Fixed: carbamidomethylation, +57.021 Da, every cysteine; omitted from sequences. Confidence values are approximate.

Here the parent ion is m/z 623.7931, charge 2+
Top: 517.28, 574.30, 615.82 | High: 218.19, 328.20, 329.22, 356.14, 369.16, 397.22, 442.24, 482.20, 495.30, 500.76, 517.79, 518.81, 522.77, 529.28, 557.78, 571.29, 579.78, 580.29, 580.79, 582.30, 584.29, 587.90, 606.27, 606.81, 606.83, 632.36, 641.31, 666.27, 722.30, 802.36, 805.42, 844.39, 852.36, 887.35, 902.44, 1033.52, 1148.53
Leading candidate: VNNNSSHFEAK
Posterior probability: 99%
Modified residues: none | Elemental formula: C52H79N17O19 | Precursor error: -1.7 ppm | Bonds covered: 6 of 10 | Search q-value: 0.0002 | From protein: ATP-dependent bile acid permease (YBT1, P32386) | Protein's organism: Saccharomyces cerevisiae | Observed mass: 1245.572 Da | Termini: one end was not made by the enzyme
Annotated peaks: y2+ = 218.19, b3+ = 328.20, b4+ = 442.24, y9++ = 517.28, b5+ = 529.28, y10++ = 574.30, y7+ = 805.42, y8-NH3+ = 902.44, y9+ = 1033.52

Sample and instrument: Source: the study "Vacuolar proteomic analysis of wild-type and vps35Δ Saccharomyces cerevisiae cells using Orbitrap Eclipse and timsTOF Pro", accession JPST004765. The material is from Saccharomyces cerevisiae. Vacuoles isolated from stationary-phase yeast cells; label-free LC-MS/MS acquired on Orbitrap Eclipse and timsTOF Pro for cross-validation. Experimental condition: strain: BY4741; material: isolated vacuoles; genotype: wild type; time: stationary phase. The enzyme used for digestion was trypsin. Fragment m/z values are accurate only to about 0.5.